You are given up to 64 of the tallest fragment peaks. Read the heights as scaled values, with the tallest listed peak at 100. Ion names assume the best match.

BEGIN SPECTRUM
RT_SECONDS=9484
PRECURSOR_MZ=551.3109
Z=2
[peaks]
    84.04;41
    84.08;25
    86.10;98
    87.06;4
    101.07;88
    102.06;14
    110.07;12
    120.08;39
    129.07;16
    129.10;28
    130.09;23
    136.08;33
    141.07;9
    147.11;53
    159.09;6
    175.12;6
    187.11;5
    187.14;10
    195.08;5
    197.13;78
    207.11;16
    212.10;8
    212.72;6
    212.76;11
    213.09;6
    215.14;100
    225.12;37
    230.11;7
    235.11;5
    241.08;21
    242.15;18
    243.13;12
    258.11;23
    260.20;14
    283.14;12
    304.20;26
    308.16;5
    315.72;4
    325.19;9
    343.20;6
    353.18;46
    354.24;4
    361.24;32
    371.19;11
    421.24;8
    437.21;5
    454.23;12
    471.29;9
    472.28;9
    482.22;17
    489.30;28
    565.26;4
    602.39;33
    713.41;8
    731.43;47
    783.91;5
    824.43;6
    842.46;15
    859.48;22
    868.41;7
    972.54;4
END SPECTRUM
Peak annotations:
- a2, 215.14
- imm(L/I), 86.10
- imm(Q), 101.07
- y1, 147.11
- y6, 731.43
- b3-H2O, 353.18
- imm(E-H2O), 84.04
- b2-H2O, 225.12
- y5, 602.39
- y3, 361.24
- y1-H2O, 129.10
- y4, 489.30
- imm(K-NH3), 84.08
- int QE, 258.11
- y1-NH3, 130.09
- y7, 859.48
- int LQ, 242.15
- b4-H2O, 482.22
- y7-NH3, 842.46
- y2, 260.20
- a1, 102.06
- b2, 243.13
- b3, 371.19
- y4-H2O, 471.29
- y7-H2O^2+, 421.24
- int QT-H2O, 212.10
- y6-H2O, 713.41
- int QT, 230.11
- a3, 343.20
Rank 1: ELQELQTIK (confident, 99%)
Molecular formula: C48H84N12O17
Theoretical neutral mass: 1100.6077 Da
Backbone bonds with an ion: 7 of 8
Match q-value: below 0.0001
Residues the ladder does not order: E1-L2

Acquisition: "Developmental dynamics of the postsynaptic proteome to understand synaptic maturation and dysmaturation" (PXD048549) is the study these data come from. The study's record names Callithrix jacchus and Mus musculus. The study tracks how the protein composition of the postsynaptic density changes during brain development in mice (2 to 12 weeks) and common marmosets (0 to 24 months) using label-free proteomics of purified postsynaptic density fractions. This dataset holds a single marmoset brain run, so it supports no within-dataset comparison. The sample: health: normal; time: adult; extract: postsynaptic density fraction. Proteins were proteolysed with trypsin. Fragmentation was carried out by HCD, with Q Exactive HF-X as the instrument.